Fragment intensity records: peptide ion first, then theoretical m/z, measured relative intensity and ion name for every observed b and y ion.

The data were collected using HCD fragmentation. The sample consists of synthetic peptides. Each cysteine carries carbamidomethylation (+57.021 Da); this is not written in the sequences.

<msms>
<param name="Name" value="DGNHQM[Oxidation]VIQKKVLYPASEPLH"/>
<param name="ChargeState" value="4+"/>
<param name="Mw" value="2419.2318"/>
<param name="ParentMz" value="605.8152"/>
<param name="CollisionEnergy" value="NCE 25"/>
<mass_to_charge>156.08 350.13 366.21 375.69 399.66 424.16 456.21 457.22 520.23 557.63 582.29 589.98 613.66 642.67 648.33 653.33 685.68 697.86 699.25 718.03 750.38 754.41 755.42 798.32 835.94 919.98 1028.02</mass_to_charge>
<relInt>38.9 8.4 22.0 100.0 15.9 1.9 8.0 10.0 2.6 19.5 40.9 9.7 24.8 3.3 2.8 24.2 9.1 4.0 5.0 8.4 56.2 9.8 8.5 16.0 49.8 3.8 2.9</relInt>
<label>"y1+" "b6++" "y3+" "y7++" "b7++" "b4+" "b8++" "y8++" "b9++" "b14+++" "y5+" "b15+++" "b16+++" "b17+++" "b11++" "y6+" "b18+++" "b12++" "b6+" "b19+++" "y7+" "b13++" "y13++" "b7+" "b14++" "b16++" "b18++"</label>
</msms>

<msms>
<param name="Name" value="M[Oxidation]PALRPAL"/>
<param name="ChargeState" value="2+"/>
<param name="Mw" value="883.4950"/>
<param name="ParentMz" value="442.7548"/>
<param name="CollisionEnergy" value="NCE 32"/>
<mass_to_charge>132.10 203.14 245.10 300.19 316.13 369.24 377.21 456.29 569.38 640.41 737.47 753.41</mass_to_charge>
<relInt>34.5 5.0 12.9 22.9 8.8 48.5 3.4 30.4 55.1 90.3 100.0 5.8</relInt>
<label>"y1+" "y2+" "b2+" "y3+" "b3+" "y7++" "b7++" "y4+" "y5+" "y6+" "y7+" "b7+"</label>
</msms>

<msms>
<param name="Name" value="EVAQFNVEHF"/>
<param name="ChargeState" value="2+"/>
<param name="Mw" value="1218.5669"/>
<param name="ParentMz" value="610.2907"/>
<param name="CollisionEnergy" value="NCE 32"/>
<mass_to_charge>166.09 229.12 300.16 303.15 428.21 432.19 460.72 496.24 531.26 575.28 645.30 689.33 792.37 920.43 991.46 1090.53</mass_to_charge>
<relInt>3.4 43.8 6.5 95.3 3.9 43.2 3.0 2.0 23.9 1.1 49.8 5.0 100.0 16.8 65.8 1.1</relInt>
<label>"y1+" "b2+" "b3+" "y2+" "b4+" "y3+" "y7++" "y8++" "y4+" "b5+" "y5+" "b6+" "y6+" "y7+" "y8+" "y9+"</label>
</msms>